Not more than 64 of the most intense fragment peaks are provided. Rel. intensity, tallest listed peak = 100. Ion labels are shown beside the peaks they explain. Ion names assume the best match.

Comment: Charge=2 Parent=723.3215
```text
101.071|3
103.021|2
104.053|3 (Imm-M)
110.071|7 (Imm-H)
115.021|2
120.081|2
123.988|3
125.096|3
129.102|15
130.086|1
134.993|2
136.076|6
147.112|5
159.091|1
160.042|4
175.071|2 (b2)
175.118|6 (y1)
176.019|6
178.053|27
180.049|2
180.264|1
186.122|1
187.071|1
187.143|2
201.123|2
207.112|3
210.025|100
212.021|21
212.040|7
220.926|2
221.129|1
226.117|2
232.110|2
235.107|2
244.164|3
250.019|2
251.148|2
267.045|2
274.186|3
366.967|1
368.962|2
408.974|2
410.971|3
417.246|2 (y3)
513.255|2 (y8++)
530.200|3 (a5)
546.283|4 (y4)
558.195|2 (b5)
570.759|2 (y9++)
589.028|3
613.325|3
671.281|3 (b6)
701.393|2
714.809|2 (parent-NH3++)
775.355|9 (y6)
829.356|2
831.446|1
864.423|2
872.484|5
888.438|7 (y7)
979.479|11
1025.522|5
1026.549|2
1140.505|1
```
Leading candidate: SSMDHLNDELER
Assignment confidence: high
Modifications: none | Chemical formula: C57H92N18O24S | Mass error: +2.2 ppm | Matched intensity: 15% | Backbone bonds with an ion: 8 of 11 | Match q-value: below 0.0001 | Neutral mass: 1444.628 Da | Stretches of unproven order: N7-D8, L10-E11

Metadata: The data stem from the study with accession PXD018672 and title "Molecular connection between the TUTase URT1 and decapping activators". Taxon: Arabidopsis thaliana. Digested with trypsin.